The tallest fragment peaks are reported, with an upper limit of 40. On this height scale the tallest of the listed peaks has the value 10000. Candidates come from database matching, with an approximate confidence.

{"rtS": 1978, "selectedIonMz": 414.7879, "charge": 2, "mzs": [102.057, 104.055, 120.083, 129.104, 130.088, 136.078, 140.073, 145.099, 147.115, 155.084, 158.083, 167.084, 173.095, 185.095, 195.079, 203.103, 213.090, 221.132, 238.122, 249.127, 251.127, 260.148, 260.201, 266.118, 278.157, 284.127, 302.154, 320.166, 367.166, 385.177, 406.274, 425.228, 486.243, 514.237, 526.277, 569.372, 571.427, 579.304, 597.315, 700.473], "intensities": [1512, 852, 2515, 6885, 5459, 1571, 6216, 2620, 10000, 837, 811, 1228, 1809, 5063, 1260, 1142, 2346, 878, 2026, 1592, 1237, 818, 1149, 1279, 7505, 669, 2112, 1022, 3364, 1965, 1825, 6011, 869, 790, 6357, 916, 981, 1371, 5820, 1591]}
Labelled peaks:
mz,ion
102.06,E immonium
129.10,y_1-H2O
130.09,y_1-NH3
147.12,y_1
260.20,y_2
406.27,p-NH3^2
569.37,b_5
571.43,y_5
700.47,y_6
Possible peptides:
#1 KEVVLLK (prob. 98%)
Modifications: none
Formula: C39H73N9O10
Calculated mass: 827.5480 Da
Precursor mass error: +15.9 ppm
Explained intensity: 29%
Cleavages seen: 4 of 6
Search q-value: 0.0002
Source protein: Small ribosomal subunit protein uS2 (rpsB, A0A1D2K665)
Position in protein: 132-138
Neutral mass: 827.561 Da

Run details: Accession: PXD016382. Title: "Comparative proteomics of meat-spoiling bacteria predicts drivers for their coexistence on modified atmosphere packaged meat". Sample details: material: bacterial cells; medium: meat simulation medium; time: exponential growth phase. Proteins were cut into peptides with trypsin. Peptides were fragmented with HCD and the spectra were recorded on Q Exactive HF-X.